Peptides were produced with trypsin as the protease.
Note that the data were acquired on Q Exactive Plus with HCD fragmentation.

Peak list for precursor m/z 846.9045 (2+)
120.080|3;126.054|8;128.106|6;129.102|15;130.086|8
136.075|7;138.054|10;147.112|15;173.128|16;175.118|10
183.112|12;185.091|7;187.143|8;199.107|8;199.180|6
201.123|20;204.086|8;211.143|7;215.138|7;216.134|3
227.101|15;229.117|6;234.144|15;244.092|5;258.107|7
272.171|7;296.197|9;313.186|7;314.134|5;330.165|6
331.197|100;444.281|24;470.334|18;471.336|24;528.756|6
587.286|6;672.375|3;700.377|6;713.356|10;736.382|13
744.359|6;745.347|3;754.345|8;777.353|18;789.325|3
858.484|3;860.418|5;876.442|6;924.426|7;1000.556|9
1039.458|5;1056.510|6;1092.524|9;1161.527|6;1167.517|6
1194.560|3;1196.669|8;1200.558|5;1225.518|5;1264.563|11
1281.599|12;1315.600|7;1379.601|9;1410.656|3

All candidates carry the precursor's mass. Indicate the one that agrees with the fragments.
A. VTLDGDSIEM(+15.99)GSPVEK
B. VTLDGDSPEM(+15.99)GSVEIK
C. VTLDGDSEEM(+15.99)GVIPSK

VTLDGDSEEM(+15.99)GVIPSK, labeled C. Number of matched b and y ions: 5 for A, 5 for B and 9 for C.

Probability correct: 0.99
Ions assigned:
- 129.102: y1-H2O
- 130.086: y1-NH3
- 147.112: y1
- 173.128: a2
- 183.112: b2-H2O
- 185.091: int PS
- 187.143: int TL-CO
- 201.123: b2
- 211.143: int IP
- 215.138: int TL
- 216.134: y2-H2O
- 229.117: int LD
- 234.144: y2
- 296.197: b3-H2O
- 313.186: y3-H2O
- 330.165: int TLD
- 331.197: y3
- 444.281: y4
- 876.442: y8
- 1092.524: y10
- 1264.563: y12
- 1315.600: y13-CH4SO
- 1379.601: y13